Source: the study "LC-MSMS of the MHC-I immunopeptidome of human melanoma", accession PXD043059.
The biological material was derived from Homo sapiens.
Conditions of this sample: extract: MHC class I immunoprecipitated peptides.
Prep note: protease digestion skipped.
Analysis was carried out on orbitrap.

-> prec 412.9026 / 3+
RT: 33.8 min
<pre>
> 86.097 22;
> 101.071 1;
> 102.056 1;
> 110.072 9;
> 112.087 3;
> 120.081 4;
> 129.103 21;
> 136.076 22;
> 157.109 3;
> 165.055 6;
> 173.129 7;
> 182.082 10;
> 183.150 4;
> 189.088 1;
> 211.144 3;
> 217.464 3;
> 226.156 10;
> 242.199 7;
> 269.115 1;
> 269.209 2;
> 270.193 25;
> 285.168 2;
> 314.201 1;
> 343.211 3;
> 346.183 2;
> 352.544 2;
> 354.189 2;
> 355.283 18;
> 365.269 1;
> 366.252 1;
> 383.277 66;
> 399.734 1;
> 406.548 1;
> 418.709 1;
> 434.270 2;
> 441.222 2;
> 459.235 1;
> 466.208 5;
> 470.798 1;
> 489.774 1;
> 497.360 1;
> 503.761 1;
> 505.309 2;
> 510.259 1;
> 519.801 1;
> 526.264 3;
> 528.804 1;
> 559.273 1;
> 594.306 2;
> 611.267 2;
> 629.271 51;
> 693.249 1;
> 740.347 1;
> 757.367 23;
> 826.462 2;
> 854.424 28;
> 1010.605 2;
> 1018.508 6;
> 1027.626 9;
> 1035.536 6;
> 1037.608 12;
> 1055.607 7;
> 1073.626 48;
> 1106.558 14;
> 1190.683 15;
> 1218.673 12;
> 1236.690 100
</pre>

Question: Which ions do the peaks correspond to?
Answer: 182.082 is y1 +Y; 269.115 is y2 +S; 526.264 is y4 +RT; 629.271 is y5 +C; 757.367 is y6 +K; 854.424 is y7 +P; 270.193 is b2 +RI; 383.277 is b3 +L; 434.270 is b7^2; 1055.607 is b9 +TS; 611.267 is y5-18; 740.347 is y6-17; 418.709 is y7-18^2; 365.269 is b3-18; 366.252 is b3-17; 1037.608 is b9-18; 519.801 is b9-17^2; 242.199 is a2; 355.283 is a3; 1027.626 is a9; 1236.690 is prec; 183.150 is int(LP-28); 189.088 is int(TS); 211.144 is int(LP); 226.156 is int(PK); 86.097 is imm. L/I; 112.087 is imm. R-17; 136.076 is imm. Y

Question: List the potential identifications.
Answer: RILPKCRTSY [very strong, 99%]

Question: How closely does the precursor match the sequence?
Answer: That is an error of +4.1 ppm, since the calculated m/z is 412.9009.

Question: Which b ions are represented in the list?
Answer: b2, b3, b7 and b9.

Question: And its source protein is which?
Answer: Pre-mRNA-processing-splicing factor 8 (PRPF8, Q6P2Q9), residues 1195 to 1204.